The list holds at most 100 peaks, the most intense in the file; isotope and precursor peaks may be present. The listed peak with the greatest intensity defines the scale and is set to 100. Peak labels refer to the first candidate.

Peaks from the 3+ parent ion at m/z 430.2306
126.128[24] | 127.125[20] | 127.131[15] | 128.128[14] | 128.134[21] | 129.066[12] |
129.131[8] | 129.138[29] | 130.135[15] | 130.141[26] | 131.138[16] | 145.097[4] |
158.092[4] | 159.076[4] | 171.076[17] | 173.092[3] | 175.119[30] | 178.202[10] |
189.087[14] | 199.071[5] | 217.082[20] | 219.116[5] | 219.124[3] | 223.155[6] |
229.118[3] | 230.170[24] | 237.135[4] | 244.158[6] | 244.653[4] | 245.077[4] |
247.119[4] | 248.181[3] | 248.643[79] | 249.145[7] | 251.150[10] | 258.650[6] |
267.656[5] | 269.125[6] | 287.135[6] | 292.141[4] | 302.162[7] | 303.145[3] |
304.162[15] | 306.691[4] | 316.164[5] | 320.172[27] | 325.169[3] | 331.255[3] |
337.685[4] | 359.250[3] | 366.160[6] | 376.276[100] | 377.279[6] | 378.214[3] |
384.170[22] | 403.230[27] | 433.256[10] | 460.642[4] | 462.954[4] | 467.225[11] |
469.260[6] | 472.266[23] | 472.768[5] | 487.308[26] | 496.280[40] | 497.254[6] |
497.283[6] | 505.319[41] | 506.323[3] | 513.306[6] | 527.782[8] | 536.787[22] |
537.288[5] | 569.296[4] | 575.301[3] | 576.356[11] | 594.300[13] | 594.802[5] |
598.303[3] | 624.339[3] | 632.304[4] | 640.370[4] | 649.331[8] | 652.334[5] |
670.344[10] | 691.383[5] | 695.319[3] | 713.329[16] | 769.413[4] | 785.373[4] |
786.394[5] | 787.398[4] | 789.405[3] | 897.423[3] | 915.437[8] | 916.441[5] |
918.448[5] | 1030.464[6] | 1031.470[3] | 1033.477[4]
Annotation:
376.276 → y1 +K[TMT6plex]
505.319 → y2 +E
576.356 → y3 +A
691.383 → y4 +D
384.170 → b3 +M[Oxidation]VH
497.254 → b4 +L
598.303 → b5 +T
713.329 → b6 +D
359.250 → y1-NH3
487.308 → y2-H2O
244.158 → y2-H2O²⁺
244.653 → y2-NH3²⁺
337.685 → y4-NH3²⁺
320.172 → b3-CH4SO
366.160 → b3-H2O
433.256 → b4-CH4SO
649.331 → b6-CH4SO
695.319 → b6-H2O
219.116 → a2
469.260 → a4
467.225 → int HLTD
230.170 → intact tag
126.128 → reporter ion
127.125 → reporter ion
127.131 → reporter ion
128.128 → reporter ion
128.134 → reporter ion
129.131 → reporter ion
129.138 → reporter ion
130.135 → reporter ion
130.141 → reporter ion
131.138 → reporter ion
377.279 → y1 M+1
506.323 → y2 M+1
Interpretation: M[Oxidation]VHLTDAEK[TMT6plex] (95%)
PTMs: oxidation on M1 and a TMT 6/10/11-plex tag on K9
Formula: C52[13C]4H94N13[15N]O18S
Matched intensity: 49%
Bond coverage: 6 of 8
Observed mass: 1287.670 Da

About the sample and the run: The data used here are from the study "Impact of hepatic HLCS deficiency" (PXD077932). Sample source (organism): Mus musculus. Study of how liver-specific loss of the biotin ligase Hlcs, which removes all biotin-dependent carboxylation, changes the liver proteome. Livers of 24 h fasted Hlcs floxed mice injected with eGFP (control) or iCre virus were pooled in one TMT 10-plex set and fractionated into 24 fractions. Sample details: run type: fraction series; material: liver; genotype: Hlcs floxed; time: 24 h fasted; tmt mix: eGFP-injected control and iCre-injected Hlcs liver knockout; fraction: 5. Protease for the digest: trypsin. Fragmentation by HCD; spectra measured on Orbitrap Fusion Lumos.